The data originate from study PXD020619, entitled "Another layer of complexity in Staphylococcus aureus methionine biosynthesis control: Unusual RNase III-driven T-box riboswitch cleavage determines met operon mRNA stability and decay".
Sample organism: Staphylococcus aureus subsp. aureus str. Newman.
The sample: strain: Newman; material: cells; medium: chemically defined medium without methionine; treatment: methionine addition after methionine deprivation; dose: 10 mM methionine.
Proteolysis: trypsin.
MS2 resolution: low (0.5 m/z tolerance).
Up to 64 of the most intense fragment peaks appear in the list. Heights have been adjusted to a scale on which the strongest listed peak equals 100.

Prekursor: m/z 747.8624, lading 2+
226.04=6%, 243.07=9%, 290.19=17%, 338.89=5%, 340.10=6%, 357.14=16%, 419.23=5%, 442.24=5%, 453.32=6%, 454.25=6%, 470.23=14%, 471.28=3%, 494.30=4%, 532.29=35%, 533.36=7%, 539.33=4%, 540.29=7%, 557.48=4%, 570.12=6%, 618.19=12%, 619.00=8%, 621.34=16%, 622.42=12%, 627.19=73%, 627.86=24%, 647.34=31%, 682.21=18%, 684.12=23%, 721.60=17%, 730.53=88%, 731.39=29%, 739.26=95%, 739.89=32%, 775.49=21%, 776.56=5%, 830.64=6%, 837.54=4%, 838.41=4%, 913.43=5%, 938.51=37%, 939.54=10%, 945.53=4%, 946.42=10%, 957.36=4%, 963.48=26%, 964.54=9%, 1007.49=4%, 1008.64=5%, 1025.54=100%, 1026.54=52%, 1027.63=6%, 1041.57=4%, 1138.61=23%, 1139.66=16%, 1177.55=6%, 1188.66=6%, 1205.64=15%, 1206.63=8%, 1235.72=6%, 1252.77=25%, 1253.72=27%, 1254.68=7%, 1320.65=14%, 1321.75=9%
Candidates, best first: {"NQNISYKDLEDR": "99%"}
Modified residues: none
Theoretical neutral mass: 1493.7110 Da
Precursor mass error: -0.5 ppm
Intensity explained: 67%
Backbone bonds with an ion: 10 of 11
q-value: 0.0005
Protein's organism: Staphylococcus aureus
Precursor neutral mass: 1493.710 Da
Matched peaks:
ion	m/z
y2	290.19
y3	419.23
y4	532.29
y5	647.34
y6	775.49
y7	938.51
y8	1025.54
y9	1138.61
y10	1252.77
y10^2+	627.19
b2	243.07
b3	357.14
b4	470.23
b8	963.48
b10	1205.64
b11	1320.65
y8-H2O	1007.49
y8-NH3	1008.64
y10-NH3	1235.72
b2-NH3	226.04
b3-NH3	340.10
b4-NH3	453.32
b5-H2O	539.33
b5-NH3	540.29
b8-H2O	945.53
b8-NH3	946.42
b10-NH3	1188.66
a4	442.24
a10	1177.55
prec-H2O^2+	739.26
b4 isotope	471.28
y4 isotope	533.36
y6 isotope	776.56
y7 isotope	939.54
b8 isotope	964.54
y8 isotope	1026.54
y9 isotope	1139.66
b10 isotope	1206.63
b11 isotope	1321.75